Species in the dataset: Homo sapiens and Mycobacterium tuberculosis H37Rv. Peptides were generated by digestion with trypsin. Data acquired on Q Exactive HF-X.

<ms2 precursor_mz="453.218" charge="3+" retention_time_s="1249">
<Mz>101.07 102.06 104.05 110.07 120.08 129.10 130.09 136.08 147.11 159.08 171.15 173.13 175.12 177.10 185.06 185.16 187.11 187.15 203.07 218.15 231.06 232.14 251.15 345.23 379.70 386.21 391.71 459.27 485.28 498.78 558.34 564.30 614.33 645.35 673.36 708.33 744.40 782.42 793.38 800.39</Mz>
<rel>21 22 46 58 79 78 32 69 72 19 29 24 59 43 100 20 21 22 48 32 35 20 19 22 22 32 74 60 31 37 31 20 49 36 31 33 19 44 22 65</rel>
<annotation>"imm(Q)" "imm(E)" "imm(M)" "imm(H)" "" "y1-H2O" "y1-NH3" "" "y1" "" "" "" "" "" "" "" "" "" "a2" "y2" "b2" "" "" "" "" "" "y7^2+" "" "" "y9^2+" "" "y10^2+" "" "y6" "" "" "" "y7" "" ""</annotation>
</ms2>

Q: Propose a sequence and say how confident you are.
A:
#1 DDMTLHEAQVAK (very strong)

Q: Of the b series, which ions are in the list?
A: b2.

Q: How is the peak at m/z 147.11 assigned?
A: It is y1 at m/z 147.11: the last residue (K), charge 1+.